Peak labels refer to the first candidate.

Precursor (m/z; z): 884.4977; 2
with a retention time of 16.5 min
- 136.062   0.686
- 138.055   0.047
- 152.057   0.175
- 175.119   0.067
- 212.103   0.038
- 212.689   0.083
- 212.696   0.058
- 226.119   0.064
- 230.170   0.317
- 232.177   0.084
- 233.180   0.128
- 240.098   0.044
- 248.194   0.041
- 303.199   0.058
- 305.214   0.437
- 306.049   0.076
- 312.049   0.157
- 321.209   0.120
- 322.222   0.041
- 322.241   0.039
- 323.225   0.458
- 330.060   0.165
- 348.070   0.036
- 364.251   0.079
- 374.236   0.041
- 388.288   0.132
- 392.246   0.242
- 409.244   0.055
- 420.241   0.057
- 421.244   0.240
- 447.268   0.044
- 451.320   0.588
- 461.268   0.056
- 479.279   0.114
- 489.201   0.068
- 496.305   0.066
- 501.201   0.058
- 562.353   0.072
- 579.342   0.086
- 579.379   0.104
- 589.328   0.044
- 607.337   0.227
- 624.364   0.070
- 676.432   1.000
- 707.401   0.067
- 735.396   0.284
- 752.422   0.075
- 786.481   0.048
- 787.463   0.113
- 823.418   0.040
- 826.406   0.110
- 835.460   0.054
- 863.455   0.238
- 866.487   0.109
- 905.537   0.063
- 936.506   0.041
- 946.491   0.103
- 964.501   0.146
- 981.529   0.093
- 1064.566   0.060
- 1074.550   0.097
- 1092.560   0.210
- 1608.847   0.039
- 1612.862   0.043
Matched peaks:
451.320 → y1 +K(tmtpro)
579.379 → y2 +Q
676.432 → y3 +P
905.537 → y5 +TQ
392.246 → b1 +(tmtpro)-S
479.279 → b2 +S
607.337 → b3 +Q
735.396 → b4 +Q
863.455 → b5 +Q
964.501 → b6 +T
1092.560 → b7 +Q
562.353 → y2-17
786.481 → y4-18
787.463 → y4-17
461.268 → b2-18
589.328 → b3-18
946.491 → b6-18
1074.550 → b7-18
364.251 → a1
579.342 → a3
707.401 → a4
835.460 → a5
936.506 → a6
1064.566 → a7
226.119 → int(QP)
305.214 → whole tag
Assignment: (tmtpro)-SSQQQTQPQK(tmtpro)
Match probability: 0.99
Formula: C62[13C]14H128N18[15N]4O25 | Error: +2.1 ppm | Matched intensity: 52% | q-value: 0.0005 | Organism: Mus musculus | Measured neutral mass: 1766.981 Da | Order not shown by the fragments: none

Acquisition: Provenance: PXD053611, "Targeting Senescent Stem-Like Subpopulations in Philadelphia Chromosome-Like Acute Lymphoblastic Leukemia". The sample under study is from Mus musculus. Digestion was done with trypsin. Fragmentation was carried out by HCD, with Q Exactive HF as the instrument.